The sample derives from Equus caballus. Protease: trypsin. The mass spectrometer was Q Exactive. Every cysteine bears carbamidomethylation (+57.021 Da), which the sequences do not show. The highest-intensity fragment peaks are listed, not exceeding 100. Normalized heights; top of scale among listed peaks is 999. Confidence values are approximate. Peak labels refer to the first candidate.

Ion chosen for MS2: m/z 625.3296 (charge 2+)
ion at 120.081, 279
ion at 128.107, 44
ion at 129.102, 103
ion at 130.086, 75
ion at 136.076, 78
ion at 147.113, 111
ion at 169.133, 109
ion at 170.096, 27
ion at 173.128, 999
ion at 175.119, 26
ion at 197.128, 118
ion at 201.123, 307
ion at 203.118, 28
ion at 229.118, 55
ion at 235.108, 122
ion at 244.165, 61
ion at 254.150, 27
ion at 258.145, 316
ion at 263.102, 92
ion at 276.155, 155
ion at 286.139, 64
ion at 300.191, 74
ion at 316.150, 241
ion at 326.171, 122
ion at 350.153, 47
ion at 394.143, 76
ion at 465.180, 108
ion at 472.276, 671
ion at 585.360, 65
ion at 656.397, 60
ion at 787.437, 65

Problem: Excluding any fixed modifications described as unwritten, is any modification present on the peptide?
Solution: Nope.

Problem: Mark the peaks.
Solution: {"y1 +K": 147.113, "y2 +E": 276.155, "y4 +PV": 472.276, "y5 +I": 585.360, "y6 +A": 656.397, "y7 +M": 787.437, "b2 +SL": 201.123, "b3 +D": 316.150, "y1-H2O": 129.102, "y1-NH3": 130.086, "y2-H2O": 258.145, "a2": 173.128, "int. PV-CO": 169.133, "int. PV": 197.128, "int. LD": 229.118, "int. DF-CO": 235.108, "int. DF": 263.102, "int. PVE": 326.171, "int. FMA": 350.153, "int. DFM": 394.143, "int. DFMA": 465.180, "imm F": 120.081}

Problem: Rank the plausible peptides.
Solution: SLDFMAIPVEK
Probability: 99%

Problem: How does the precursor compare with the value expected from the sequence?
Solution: Taking 625.3285 as the calculated m/z, the error equals +1.8 ppm.

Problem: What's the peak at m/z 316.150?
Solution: m/z 316.150 is identified as b3, representing the first 3 residues (SLD), charge 1+.